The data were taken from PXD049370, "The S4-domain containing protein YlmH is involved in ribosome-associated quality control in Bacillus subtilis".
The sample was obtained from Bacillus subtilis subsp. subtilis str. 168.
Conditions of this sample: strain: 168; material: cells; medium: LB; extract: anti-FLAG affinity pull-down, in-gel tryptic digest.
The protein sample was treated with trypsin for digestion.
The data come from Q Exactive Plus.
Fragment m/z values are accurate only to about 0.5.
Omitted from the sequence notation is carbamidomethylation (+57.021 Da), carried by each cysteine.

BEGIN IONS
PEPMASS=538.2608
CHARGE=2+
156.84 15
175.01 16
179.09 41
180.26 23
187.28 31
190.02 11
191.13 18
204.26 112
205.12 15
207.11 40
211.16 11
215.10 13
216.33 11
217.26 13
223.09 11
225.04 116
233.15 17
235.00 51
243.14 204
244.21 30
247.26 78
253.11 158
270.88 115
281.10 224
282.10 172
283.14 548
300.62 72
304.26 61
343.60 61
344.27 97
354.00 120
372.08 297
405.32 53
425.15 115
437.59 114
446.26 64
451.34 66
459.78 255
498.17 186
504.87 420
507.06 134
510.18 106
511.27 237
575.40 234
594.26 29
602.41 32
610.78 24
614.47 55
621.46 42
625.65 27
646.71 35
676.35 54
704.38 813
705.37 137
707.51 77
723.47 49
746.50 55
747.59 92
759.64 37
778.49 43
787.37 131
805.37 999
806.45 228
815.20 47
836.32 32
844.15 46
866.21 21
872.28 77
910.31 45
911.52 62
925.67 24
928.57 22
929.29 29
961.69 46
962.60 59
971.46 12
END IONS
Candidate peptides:
- [Acetyl]-DLTEEELGK, 0.50
Observed mass: 1074.507 Da
Labelled peaks: [(204.26, "y2"), (243.14, "a2"), (253.11, "b2-H2O"), (344.27, "a3"), (354.00, "b3-H2O"), (372.08, "b3"), (446.26, "y4"), (459.78, "y8++"), (575.40, "y5"), (704.38, "y6"), (705.37, "y6 M+1"), (787.37, "y7-H2O"), (805.37, "y7"), (806.45, "y7 M+1"), (872.28, "b7"), (911.52, "b8-H2O"), (929.29, "b8")]